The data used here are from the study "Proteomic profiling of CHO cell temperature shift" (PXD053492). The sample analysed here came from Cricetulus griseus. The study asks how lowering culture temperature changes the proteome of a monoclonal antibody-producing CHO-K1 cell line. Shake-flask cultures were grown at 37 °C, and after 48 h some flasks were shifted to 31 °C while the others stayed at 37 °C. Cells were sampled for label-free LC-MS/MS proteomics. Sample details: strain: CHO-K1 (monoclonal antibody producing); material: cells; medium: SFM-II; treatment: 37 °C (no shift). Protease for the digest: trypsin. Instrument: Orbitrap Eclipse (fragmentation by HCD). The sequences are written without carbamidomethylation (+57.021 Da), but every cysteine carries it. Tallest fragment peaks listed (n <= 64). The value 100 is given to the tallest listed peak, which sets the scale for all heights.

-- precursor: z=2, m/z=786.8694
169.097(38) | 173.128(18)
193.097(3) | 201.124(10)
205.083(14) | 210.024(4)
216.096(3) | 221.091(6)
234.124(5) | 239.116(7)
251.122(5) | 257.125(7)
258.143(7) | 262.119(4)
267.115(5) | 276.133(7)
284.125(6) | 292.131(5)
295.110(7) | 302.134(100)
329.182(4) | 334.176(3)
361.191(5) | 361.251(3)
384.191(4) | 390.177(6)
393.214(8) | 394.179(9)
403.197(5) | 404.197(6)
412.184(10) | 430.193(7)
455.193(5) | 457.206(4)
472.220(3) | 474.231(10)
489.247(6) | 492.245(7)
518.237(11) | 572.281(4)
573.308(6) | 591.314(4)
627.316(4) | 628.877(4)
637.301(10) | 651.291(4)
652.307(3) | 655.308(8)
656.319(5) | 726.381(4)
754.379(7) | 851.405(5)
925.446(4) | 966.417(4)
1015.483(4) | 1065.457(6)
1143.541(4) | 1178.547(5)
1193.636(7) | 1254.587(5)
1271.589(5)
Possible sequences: {"SLGYAYVNFQQPAD": "confident"}
Molecular formula: C72H101N17O23; Calculated mass: 1571.7256 Da; Matched intensity: 73%; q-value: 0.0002; Precursor neutral mass: 1571.724 Da; Stretches of unproven order: S1-L2, Y4-A5, N8-F9, A13-D14
Fragment assignments: 302.134 = y3; 169.097 = int(PA); 173.128 = a2; 205.083 = y2; 518.237 = int(NFQQ); 201.124 = b2; 637.301 = b6-H2O; 412.184 = y4-H2O; 474.231 = b5-H2O; 655.308 = b6; 257.125 = int(QQ); 492.245 = b5; 276.133 = int(FQ); 258.143 = b3; 430.193 = y4; 754.379 = b7; 221.091 = int(GY); 489.247 = int(VNFQ); 390.177 = int(NFQ); 284.125 = y3-H2O; 234.124 = int(NF-CO); 1254.587 = b11-NH3; 1271.589 = b11; 851.405 = b8-NH3; 292.131 = int(GYA); 403.197 = b4-H2O; 455.193 = int(GYAY); 726.381 = a7; 1015.483 = b9; 1143.541 = b10; 627.316 = a6; 262.119 = int(NF); 193.097 = int(GY-CO); 334.176 = int(LGY)